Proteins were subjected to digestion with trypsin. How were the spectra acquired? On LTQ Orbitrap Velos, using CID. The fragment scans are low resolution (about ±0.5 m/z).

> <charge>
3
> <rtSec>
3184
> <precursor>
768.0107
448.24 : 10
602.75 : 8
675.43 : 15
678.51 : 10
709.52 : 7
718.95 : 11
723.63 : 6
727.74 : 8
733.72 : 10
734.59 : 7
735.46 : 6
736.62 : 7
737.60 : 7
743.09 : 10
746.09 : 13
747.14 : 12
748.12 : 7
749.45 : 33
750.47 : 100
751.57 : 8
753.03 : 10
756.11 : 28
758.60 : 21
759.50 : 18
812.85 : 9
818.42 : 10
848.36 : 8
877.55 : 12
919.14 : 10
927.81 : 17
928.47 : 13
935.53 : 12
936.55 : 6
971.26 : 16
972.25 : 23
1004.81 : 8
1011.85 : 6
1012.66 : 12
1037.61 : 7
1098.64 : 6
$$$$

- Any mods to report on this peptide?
  Nope.

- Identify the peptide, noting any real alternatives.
  HEFTTSDPGMTYSVAETSVDK [0.99]

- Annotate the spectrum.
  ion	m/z
y4+	448.24
b11++	602.75
b12-H2O++ or a6+	675.43
y6+	678.51
b13-H2O++	718.95
b13++	727.74
y14++	743.09
y7+	749.45
b15++	812.85
b7+	818.42
y8+	848.36
b16++	877.55
b17-H2O++	919.14
b17++	927.81
y9+	935.53
y9+ 13C	936.55
y10+	1098.64